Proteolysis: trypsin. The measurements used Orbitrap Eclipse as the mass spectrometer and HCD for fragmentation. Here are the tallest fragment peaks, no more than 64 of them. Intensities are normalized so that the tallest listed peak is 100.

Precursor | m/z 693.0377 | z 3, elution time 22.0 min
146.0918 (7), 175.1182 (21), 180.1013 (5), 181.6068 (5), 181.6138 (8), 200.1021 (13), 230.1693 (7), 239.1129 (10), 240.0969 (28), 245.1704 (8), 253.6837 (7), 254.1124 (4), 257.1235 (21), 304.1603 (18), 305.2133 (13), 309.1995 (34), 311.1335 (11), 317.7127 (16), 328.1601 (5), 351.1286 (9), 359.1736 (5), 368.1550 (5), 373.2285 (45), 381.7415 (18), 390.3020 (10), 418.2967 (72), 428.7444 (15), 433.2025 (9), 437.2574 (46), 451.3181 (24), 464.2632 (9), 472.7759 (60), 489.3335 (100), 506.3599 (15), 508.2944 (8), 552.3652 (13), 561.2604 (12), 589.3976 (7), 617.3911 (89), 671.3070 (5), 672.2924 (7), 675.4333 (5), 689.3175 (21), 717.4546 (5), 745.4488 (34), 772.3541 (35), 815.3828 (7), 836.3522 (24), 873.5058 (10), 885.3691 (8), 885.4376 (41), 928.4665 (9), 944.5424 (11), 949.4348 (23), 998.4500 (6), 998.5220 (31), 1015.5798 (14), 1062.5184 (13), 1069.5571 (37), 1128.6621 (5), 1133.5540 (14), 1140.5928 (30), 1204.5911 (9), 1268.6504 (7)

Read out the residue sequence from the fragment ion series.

Charge 3+ and m/z 693.0377 put the neutral mass of the precursor at 2076.091 Da.

Start at 19.018 (water plus a proton) and follow the y series from the C-terminus:
y1 175.1182: +156.1004 = R
y2 304.1603: +129.0421 = E
y3 433.2025: +129.0422 = E
y4 561.2604: +128.0579 = Q
y5 689.3175: +128.0571 = Q
y6 836.3522: +147.0347 = M(+15.99)
y7 949.4348: +113.0826 = L/I
y8 1062.5184: +113.0836 = L/I
y9 1133.5540: +71.0356 = A
y10 1204.5911: +71.0371 = A
Whole peptide (MH+) minus the last y ion: 872.51 = a gap of unknown composition

For the b series, read from the N-terminus and start from a proton (1.007):
b1 418.2967: +417.2894 = L/I with the terminal +304.21
b2 489.3335: +71.0368 = A
b3 617.3911: +128.0576 = Q
b4 745.4488: +128.0577 = Q
b5 873.5058: +128.0570 = Q
b6 944.5424: +71.0366 = A
b7 1015.5798: +71.0374 = A
b8 1128.6621: +113.0823 = L/I

The matching sequence is (+304.21)-LAQQQAALLM(+15.99)QQEER, which has a calculated mass of 2076.096 Da. Note that the steps do not separate L from I.

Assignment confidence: 99%
Peaks accounted for:
- b2, 489.3335
- b3, 617.3911
- b1, 418.2967
- y7-CH4SO, 885.4376
- y9-CH4SO, 1069.5571
- y6-CH4SO, 772.3541
- b4, 745.4488
- y8-CH4SO, 998.5220
- y10-CH4SO, 1140.5928
- y6, 836.3522
- y7, 949.4348
- y5, 689.3175
- y1, 175.1182
- internal-QQ, 257.1235
- y2, 304.1603
- b7, 1015.5798
- y9, 1133.5540
- internal-AQ, 200.1021
- y8, 1062.5184
- tag ion, 305.2133
- y4, 561.2604
- b6, 944.5424
- a1, 390.3020
- b5, 873.5058
- y3, 433.2025
- y10, 1204.5911
- y5-NH3, 672.2924
- a3, 589.3976
- y11-CH4SO, 1268.6504
- a4, 717.4546
- b8, 1128.6621
- internal-AQQ, 328.1601
- y5-H2O, 671.3070